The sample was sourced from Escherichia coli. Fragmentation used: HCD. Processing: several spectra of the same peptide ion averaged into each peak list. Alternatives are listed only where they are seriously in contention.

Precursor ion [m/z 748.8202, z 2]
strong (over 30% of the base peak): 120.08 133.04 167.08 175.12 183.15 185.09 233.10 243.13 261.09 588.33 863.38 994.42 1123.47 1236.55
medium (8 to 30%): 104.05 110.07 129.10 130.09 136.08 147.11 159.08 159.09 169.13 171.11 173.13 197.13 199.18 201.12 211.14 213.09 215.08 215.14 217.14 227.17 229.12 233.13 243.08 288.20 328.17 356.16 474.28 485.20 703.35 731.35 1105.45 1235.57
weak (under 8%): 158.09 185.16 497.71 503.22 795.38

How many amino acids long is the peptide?
Number of residues: 11.

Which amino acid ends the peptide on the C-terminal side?
R (arginine).

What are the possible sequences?
- EMIEMC(cam)DNWLR: high, 99%

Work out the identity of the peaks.
y1 175.12
y2 288.20
y3 474.28
y4 588.33
y5 703.35
y6 863.38
y7 994.42
y7^2 497.71
y8 1123.47
y9 1236.55
b2 261.09
b4 503.22
y1-NH3 158.09
y8-H2O 1105.45
b2-H2O 243.08
b3-H2O 356.16
b4-H2O 485.20
a2 233.10
internal IE-CO 215.14
internal IE 243.13
M immonium 104.05
C(cam) immonium 133.04
W immonium 159.09

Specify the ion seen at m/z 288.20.
That's y2 at m/z 288.20, in other words the last 2 residues (LR), charge 1+.

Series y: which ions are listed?
y1, y2, y3, y4, y5, y6, y7, y8 and y9.

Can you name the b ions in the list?
b2 and b4.

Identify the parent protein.
L-amino acid N-acetyltransferase AaaT (aaaT, P46854), residues 102 to 112.